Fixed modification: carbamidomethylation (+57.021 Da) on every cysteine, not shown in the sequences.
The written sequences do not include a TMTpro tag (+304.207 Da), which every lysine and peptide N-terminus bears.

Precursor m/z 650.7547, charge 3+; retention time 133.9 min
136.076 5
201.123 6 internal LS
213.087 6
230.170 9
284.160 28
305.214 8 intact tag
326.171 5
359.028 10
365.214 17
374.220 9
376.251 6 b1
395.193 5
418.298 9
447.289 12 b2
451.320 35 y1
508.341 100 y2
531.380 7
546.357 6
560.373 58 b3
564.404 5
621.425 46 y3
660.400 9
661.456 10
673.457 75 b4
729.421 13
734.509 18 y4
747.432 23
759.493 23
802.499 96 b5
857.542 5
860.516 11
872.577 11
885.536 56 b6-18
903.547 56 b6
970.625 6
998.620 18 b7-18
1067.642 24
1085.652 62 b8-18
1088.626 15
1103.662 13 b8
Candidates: {"AALLETLSLLLGK": "very high, 99%"}
Mods: only the fixed ones
Chemical formula: C78[13C]14H162N16[15N]4O24
Mass error: +0.0 ppm
Share of listed intensity explained: 71%
Bonds covered: 11 of 12
Protein match: Stalled ribosome sensor GCN1 (Gcn1, E9PVA8)
Species: Mus musculus

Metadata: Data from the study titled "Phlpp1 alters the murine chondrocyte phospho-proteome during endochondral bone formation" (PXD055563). The sample material stems from Mus musculus. Sample conditions: material: chondrocytes; extract: total protein (unenriched); fraction: 07. Proteins were proteolysed with trypsin. The measurements were made on Orbitrap Fusion Lumos.